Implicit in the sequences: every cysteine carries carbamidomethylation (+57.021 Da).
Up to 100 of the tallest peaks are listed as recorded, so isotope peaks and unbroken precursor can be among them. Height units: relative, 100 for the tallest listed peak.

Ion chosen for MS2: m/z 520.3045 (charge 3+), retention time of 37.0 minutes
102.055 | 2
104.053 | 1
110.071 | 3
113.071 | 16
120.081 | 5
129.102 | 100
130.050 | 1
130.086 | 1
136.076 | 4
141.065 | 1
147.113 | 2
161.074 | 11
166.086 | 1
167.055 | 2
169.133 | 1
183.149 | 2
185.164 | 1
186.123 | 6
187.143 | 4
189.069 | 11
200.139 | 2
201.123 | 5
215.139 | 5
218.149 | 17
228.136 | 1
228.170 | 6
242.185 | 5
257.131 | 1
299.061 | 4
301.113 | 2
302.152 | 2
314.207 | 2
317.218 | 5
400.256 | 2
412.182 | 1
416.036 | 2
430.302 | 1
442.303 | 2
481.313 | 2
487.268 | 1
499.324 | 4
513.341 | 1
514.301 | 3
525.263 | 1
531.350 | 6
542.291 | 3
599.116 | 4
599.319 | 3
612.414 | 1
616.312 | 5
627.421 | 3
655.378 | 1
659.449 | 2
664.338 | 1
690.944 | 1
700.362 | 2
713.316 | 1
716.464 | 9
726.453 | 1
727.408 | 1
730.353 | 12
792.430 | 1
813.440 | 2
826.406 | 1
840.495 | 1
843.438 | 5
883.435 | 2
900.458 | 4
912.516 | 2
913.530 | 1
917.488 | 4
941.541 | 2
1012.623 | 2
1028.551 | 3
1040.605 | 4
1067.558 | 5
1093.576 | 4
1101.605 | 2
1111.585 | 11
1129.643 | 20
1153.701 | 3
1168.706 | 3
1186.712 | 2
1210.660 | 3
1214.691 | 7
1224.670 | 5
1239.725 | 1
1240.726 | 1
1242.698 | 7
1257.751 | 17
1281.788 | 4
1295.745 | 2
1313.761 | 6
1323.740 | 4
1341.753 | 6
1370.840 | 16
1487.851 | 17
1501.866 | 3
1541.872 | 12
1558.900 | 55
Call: GMLKGENLGKTIVKA [very strong]
Chemical formula: C68H123N19O20S; Explained intensity: 43%; Bond coverage: 12 of 14; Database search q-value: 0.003; Protein match: Prostaglandin reductase 1 (Ptgr1, Q91YR9); Residues: 315-329; Observed mass: 1557.892 Da; Stretches of unproven order: K4-G5, K14-A15
Assigned peaks: 102.055 (imm E), 104.053 (imm M), 161.074 (a(2)), 189.069 (b(2)), 200.139 (y(2)-H2O), 201.123 (y(2)-NH3), 218.149 (y(2)), 301.113 (int(GEN)), 302.152 (b(3)), 314.207 (int(TIV)), 317.218 (y(3)), 400.256 (int(LGKT)), 430.302 (y(4)), 442.303 (int(KTIV)), 487.268 (b(5)), 513.341 (y(5)-H2O), 514.301 (prec-H2O^3), 531.350 (y(5)), 616.312 (b(6)), 659.449 (y(6)), 716.464 (y(7)), 730.353 (b(7)), 826.406 (b(8)-NH3), 843.438 (b(8)), 883.435 (b(9)-NH3), 900.458 (b(9)), 1028.551 (b(10)), 1111.585 (b(11)-H2O), 1224.670 (b(12)-H2O), 1257.751 (y(12)), 1313.761 (a(13)), 1323.740 (b(13)-H2O), 1341.753 (b(13)), 1370.840 (y(13)), 1501.866 (y(14)), 1558.900 (prec)

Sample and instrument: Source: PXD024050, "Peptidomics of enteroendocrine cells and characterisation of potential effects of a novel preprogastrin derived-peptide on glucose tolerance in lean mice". The sample was obtained from Mus musculus. Digestion enzyme: none used. Measured on Q Exactive.